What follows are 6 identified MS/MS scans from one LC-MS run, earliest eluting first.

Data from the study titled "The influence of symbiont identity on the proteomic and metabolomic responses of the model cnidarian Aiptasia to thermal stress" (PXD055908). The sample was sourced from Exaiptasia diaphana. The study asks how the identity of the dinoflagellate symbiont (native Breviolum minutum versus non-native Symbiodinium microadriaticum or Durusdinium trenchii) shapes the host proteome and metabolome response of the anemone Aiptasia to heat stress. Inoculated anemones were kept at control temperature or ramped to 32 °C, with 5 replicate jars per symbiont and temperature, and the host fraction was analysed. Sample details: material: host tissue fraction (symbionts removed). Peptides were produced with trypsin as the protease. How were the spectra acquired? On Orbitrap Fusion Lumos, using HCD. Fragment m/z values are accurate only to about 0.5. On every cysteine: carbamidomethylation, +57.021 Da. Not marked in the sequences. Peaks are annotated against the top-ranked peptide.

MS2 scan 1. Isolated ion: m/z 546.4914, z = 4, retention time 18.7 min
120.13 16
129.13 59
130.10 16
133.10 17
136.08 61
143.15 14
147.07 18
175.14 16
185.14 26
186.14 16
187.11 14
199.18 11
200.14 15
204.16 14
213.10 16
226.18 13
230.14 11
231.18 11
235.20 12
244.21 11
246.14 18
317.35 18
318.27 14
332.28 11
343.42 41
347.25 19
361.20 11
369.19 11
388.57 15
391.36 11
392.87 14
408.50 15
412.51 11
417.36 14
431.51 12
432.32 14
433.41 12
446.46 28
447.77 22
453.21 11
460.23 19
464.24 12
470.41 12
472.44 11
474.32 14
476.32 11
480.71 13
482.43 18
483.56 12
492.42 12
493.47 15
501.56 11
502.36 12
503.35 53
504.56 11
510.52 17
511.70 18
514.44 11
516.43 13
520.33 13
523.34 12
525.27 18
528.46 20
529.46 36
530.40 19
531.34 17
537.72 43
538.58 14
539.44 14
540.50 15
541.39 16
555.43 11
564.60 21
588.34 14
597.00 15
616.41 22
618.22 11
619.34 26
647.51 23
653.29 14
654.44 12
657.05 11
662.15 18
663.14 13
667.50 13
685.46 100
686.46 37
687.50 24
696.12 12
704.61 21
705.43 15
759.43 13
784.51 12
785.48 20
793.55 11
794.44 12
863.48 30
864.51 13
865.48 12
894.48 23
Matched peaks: 147.07 y1 +K; 204.16 y2 +G; 332.28 y3 +Q; 588.34 y5 +QK; 685.46 y6 +P; 343.42 y6++; 784.51 y7 +V; 230.14 b2 +DN; 129.13 y1-H2O; 460.23 y4 or b4; 136.08 imm(Y); 686.46 y6 isotope
ID: DNDDHTYSCQYVPQKQGK
Posterior probability: 0.99
Precursor error: -0.9 ppm
Protein: Calponin-homology (CH) domain-containing protein (A0A913WYH0)
Observed mass: 2181.936 Da

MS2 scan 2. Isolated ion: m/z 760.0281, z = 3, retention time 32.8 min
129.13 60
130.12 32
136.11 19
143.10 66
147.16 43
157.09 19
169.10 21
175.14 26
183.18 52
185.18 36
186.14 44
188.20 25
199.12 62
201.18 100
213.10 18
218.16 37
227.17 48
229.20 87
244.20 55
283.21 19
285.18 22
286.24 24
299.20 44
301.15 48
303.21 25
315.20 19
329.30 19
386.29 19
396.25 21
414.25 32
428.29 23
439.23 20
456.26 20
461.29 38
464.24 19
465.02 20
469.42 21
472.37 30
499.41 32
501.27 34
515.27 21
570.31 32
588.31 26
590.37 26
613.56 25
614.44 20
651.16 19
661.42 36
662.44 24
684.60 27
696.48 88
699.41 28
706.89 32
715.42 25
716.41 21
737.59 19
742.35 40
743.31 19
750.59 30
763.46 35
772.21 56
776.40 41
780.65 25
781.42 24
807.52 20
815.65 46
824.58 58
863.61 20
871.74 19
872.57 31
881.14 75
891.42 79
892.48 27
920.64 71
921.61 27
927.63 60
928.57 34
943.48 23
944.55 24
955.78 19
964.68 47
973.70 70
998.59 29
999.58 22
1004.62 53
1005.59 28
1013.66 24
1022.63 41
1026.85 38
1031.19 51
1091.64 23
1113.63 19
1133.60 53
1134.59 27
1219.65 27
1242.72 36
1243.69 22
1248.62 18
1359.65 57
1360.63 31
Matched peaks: 147.16 y1 +K; 244.20 y2 +P; 588.31 y5 +KES; 927.63 y8 +PLE; 998.59 y9 +A; 1113.63 y10 +D; 1242.72 y11 +E; 706.89 y13++ +AV; 920.64 y17++; 1026.85 y19++ +PD; 227.17 b2 +PE; 439.23 b4 +PD; 129.13 y1-H2O; 699.41 y6-H2O; 199.12 a2; 928.57 y8 isotope; 999.58 y9 isotope; 1243.69 y11 isotope
ID: PEPDPSNEAVEDAPLEKESPK
Posterior probability: 0.99
Precursor error: -1.0 ppm
Observed mass: 2277.062 Da

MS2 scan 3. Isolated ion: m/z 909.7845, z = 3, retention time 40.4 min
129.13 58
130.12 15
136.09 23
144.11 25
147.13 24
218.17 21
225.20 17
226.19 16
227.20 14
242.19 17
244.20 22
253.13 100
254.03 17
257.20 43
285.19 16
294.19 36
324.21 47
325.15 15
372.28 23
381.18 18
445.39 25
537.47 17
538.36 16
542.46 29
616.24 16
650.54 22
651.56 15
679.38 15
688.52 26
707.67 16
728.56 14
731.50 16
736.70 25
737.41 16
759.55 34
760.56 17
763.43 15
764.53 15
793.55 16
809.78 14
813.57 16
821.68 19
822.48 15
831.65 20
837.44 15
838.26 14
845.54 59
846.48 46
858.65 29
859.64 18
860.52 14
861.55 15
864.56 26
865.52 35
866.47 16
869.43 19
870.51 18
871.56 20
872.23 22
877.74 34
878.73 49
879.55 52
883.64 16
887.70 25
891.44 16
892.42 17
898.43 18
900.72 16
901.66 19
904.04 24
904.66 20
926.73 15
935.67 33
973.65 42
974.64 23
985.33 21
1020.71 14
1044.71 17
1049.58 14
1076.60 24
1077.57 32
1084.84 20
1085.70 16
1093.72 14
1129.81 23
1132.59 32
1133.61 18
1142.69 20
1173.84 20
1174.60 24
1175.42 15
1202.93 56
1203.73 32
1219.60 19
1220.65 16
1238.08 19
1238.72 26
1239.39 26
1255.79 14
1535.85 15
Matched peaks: 147.13 y1 +K; 218.17 y2 +A; 445.39 y4 +KV; 688.52 y7 +GAD; 759.55 y8 +A; 858.65 y9 +V; 1085.70 y11 +NI; 1142.69 y12 +G; 1202.93 y24++; 253.13 b2 +DH; 324.21 b3 +A; 381.18 b4 +G; 679.38 b13++; 793.55 b15++ +DL; 878.73 b17++ +GN; 935.67 b18++ +I; 985.33 b19++ +V; 1020.71 b20++ +A; 1084.84 b22++ +GA; 129.13 y1-H2O; 542.46 y5-H2O; 225.20 a2; 1255.79 y13 or b25++; 904.04 parent-H2O+++; 760.56 y8 isotope; 859.64 y9 isotope
ID: DHAGPEDADRHVGDLGNIVAGADKVAK
Posterior probability: 0.99
Precursor error: -2.0 ppm
Protein: Superoxide dismutase [Cu-Zn] (A0A913WXK9)
Observed mass: 2726.332 Da

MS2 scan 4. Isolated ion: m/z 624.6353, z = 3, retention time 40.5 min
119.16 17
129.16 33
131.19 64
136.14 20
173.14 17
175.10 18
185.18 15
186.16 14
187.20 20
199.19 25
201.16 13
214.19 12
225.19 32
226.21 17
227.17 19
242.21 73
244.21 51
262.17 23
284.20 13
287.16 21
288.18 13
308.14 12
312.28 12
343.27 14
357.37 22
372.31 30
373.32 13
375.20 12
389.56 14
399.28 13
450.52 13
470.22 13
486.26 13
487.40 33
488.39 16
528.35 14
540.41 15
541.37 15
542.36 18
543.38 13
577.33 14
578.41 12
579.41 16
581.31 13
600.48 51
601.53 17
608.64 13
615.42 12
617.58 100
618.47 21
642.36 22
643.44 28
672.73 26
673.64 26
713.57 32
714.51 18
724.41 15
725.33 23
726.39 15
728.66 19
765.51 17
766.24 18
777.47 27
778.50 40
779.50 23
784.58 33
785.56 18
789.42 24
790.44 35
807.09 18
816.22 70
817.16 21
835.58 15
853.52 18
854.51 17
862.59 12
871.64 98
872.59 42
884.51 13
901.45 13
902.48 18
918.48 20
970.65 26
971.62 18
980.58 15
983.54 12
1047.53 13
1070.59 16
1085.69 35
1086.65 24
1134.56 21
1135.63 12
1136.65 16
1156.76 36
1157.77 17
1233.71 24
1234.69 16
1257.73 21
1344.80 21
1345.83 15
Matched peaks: 175.10 y1 +R; 487.40 y4 +ALK; 835.58 y7 +YNA; 1136.65 y10 +GED; 1233.71 y11 +P; 617.58 y11++; 724.41 y13++ +TL; 262.17 b2 +TC; 541.37 y5-NH3; 244.21 y4++ or b2-H2O; 540.41 y9++ or y5-H2O; 136.14 imm(Y); 1234.69 y11 isotope
ID: TCYTLPGEDYNAALKR
Posterior probability: 0.99
Precursor error: -2.3 ppm
Protein: Uncharacterized protein (A0A913YQI2)
Observed mass: 1870.884 Da

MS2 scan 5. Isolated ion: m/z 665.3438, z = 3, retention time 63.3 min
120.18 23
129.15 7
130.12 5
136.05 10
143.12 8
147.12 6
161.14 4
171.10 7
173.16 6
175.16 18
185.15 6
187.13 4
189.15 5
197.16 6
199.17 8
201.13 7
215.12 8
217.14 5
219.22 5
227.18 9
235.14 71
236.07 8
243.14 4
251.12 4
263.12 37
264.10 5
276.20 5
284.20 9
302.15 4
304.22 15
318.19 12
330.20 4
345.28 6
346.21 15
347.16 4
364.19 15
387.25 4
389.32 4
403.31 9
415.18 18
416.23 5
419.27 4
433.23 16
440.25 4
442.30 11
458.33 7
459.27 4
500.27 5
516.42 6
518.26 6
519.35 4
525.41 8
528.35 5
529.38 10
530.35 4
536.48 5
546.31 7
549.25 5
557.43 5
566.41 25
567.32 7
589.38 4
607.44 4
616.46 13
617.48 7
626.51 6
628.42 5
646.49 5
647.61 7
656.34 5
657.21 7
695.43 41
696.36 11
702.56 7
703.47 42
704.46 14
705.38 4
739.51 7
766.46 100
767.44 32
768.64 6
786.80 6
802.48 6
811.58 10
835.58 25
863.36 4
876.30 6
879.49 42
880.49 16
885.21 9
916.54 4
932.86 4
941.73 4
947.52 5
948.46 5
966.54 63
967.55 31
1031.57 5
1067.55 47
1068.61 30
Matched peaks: 175.16 y1 +R; 345.28 y3 +AV; 458.33 y4 +L; 529.38 y5 +A; 616.46 y6 +S; 703.47 y7 +S; 802.48 y8 +V; 916.54 y9 +N; 1031.57 y10 +D; 516.42 y10++; 189.15 b2 +ST; 318.19 b3-H2O; 161.14 a2; 120.18 imm(F); 530.35 y5 isotope; 617.48 y6 isotope; 704.46 y7 isotope
ID: STFQSILGEDNVSSALAVR
Posterior probability: 0.90
Precursor error: -1.0 ppm
Observed mass: 1993.010 Da

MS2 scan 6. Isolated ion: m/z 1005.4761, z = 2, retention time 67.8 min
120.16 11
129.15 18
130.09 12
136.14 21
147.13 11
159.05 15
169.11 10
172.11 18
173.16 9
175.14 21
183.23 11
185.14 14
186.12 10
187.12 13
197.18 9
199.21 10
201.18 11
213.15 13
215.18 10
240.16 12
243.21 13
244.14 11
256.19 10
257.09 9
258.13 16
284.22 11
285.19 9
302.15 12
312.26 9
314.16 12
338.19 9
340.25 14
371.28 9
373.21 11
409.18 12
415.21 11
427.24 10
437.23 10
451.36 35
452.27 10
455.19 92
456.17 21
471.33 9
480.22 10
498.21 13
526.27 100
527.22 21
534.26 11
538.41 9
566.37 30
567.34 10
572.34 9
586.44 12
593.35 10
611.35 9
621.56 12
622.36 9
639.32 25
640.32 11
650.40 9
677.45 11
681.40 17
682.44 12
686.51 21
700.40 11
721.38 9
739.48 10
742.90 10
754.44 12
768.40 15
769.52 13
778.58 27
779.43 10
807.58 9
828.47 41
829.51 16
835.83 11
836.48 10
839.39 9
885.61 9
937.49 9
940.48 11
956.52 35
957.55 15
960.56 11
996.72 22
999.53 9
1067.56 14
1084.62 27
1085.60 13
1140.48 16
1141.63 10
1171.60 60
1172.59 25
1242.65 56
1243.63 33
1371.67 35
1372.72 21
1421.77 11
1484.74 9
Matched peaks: 175.14 y1 +R; 338.19 y2 +Y; 451.36 y3 +L; 566.37 y4 +D; 681.40 y5 +D; 828.47 y6 +F; 956.52 y7 +K; 1084.62 y8 +Q; 1171.60 y9 +S; 586.44 y9++; 1242.65 y10 +A; 1371.67 y11 +E; 686.51 y11++; 1484.74 y12 +L; 742.90 y12++; 778.58 y13++ +A; 340.25 b3 +[Gln->pyro-Glu]-QLD; 455.19 b4 +D; 526.27 b5 +A; 639.32 b6 +L; 768.40 b7 +E; 839.39 b8 +A; 1067.56 y8-NH3; 437.23 b4-H2O; 197.18 a2; 312.26 a3; 427.24 a4; 498.21 a5; 611.35 a6; 996.72 parent-H2O++; 120.16 imm(F); 136.14 imm(Y); 452.27 y3 isotope; 456.17 b4 isotope; 527.22 b5 isotope; 567.34 y4 isotope; 640.32 b6 isotope; 829.51 y6 isotope; 957.55 y7 isotope; 1085.60 y8 isotope; 1172.59 y9 isotope; 1243.63 y10 isotope; 1372.72 y11 isotope
ID: [Gln->pyro-Glu]-QLDDALEASQKFDDLYR
Posterior probability: 0.99
Precursor error: -0.1 ppm
Protein: Dystonin-like (A0A913WYD5)
Observed mass: 2008.938 Da